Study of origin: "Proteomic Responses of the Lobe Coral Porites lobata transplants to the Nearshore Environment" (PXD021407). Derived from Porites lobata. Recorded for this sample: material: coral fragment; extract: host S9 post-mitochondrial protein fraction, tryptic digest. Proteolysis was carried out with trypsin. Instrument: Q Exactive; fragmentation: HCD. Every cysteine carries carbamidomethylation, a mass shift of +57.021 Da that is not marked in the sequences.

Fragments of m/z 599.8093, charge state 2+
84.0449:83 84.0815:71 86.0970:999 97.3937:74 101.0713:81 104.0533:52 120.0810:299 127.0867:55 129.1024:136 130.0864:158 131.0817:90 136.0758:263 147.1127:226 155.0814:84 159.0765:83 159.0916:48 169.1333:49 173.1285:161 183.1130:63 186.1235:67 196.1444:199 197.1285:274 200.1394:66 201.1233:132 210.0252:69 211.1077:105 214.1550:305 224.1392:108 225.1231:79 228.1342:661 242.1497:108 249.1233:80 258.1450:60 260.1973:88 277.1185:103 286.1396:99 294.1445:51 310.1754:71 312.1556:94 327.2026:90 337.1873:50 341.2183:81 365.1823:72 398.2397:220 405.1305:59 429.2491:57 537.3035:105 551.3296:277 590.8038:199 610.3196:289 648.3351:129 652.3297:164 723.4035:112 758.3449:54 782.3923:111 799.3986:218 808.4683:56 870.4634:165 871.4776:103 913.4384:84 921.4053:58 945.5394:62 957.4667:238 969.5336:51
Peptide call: QLSAFDNYLK [99%]
Modified residues: none
Chemical formula: C55H83N13O17
Intensity explained: 52%
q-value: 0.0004
From protein: Glutathione S-transferase omega (PLOB_00000098, A0ABN8MV06)
Annotated peaks: 84.0449 (immonium Q-NH3); 84.0815 (immonium K-NH3); 86.0970 (immonium L/I); 101.0713 (a1+); 120.0810 (immonium F); 129.1024 (y1-H2O+); 130.0864 (y1-NH3+); 131.0817 (internal-SA-CO); 136.0758 (immonium Y); 147.1127 (y1+); 159.0765 (internal-SA); 173.1285 (internal-LS-CO); 183.1130 (internal-LS-H2O); 201.1233 (internal-LS); 214.1550 (a2+); 224.1392 (b2-H2O+); 225.1231 (b2-NH3+); 242.1497 (b2+); 260.1973 (y2+); 312.1556 (b3-NH3+); 537.3035 (y4+); 590.8038 (precursor-H2O++); 652.3297 (y5+); 758.3449 (b7-H2O+); 799.3986 (y6+); 921.4053 (b8-H2O+); 957.4667 (y8+)